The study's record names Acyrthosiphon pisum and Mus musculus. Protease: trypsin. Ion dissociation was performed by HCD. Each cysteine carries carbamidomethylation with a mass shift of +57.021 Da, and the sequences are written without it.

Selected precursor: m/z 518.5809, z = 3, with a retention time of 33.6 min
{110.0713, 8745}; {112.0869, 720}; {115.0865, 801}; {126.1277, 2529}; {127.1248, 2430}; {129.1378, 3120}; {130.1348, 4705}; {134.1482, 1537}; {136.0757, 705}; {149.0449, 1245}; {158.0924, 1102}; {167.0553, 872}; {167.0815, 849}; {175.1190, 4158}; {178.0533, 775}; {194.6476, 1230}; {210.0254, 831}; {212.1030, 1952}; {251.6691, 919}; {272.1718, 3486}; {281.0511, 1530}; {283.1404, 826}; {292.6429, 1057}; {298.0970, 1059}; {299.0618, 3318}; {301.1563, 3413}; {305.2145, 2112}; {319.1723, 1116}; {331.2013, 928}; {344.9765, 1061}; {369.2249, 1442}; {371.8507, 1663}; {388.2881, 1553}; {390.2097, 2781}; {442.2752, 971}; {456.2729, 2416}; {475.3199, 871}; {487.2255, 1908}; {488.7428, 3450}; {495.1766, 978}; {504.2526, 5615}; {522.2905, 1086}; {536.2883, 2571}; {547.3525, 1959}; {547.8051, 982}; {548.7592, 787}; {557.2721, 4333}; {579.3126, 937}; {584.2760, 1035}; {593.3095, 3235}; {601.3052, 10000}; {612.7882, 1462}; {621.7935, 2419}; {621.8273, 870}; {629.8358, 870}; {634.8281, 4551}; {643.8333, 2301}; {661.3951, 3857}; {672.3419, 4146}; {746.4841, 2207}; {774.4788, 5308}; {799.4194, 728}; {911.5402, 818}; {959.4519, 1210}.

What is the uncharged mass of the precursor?
1552.721 Da, the result of (m/z minus 1.00728) times 3.

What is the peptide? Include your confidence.
* (pyro)-QTVEHCQYRPPR - very high

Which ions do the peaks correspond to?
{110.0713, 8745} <imm(H)>; {112.0869, 720} <imm(R-NH3)>; {115.0865, 801} <unassigned>; {126.1277, 2529} <unassigned>; {127.1248, 2430} <unassigned>; {129.1378, 3120} <unassigned>; {130.1348, 4705} <unassigned>; {134.1482, 1537} <unassigned>; {136.0757, 705} <imm(Y)>; {149.0449, 1245} <unassigned>; {158.0924, 1102} <y1-NH3>; {167.0553, 872} <unassigned>; {167.0815, 849} <unassigned>; {175.1190, 4158} <y1>; {178.0533, 775} <unassigned>; {194.6476, 1230} <unassigned>; {210.0254, 831} <unassigned>; {212.1030, 1952} <unassigned>; {251.6691, 919} <unassigned>; {272.1718, 3486} <y2>; {281.0511, 1530} <unassigned>; {283.1404, 826} <unassigned>; {292.6429, 1057} <unassigned>; {298.0970, 1059} <unassigned>; {299.0618, 3318} <unassigned>; {301.1563, 3413} <unassigned>; {305.2145, 2112} <unassigned>; {319.1723, 1116} <unassigned>; {331.2013, 928} <unassigned>; {344.9765, 1061} <unassigned>; {369.2249, 1442} <y3>; {371.8507, 1663} <unassigned>; {388.2881, 1553} <unassigned>; {390.2097, 2781} <unassigned>; {442.2752, 971} <unassigned>; {456.2729, 2416} <unassigned>; {475.3199, 871} <unassigned>; {487.2255, 1908} <unassigned>; {488.7428, 3450} <y7²⁺>; {495.1766, 978} <unassigned>; {504.2526, 5615} <unassigned>; {522.2905, 1086} <unassigned>; {536.2883, 2571} <unassigned>; {547.3525, 1959} <unassigned>; {547.8051, 982} <unassigned>; {548.7592, 787} <y8-NH3²⁺>; {557.2721, 4333} <y8²⁺>; {579.3126, 937} <unassigned>; {584.2760, 1035} <unassigned>; {593.3095, 3235} <unassigned>; {601.3052, 10000} <unassigned>; {612.7882, 1462} <y9-H2O²⁺>; {621.7935, 2419} <y9²⁺>; {621.8273, 870} <unassigned>; {629.8358, 870} <unassigned>; {634.8281, 4551} <unassigned>; {643.8333, 2301} <unassigned>; {661.3951, 3857} <unassigned>; {672.3419, 4146} <unassigned>; {746.4841, 2207} <unassigned>; {774.4788, 5308} <unassigned>; {799.4194, 728} <y6-NH3>; {911.5402, 818} <unassigned>; {959.4519, 1210} <y7-NH3>.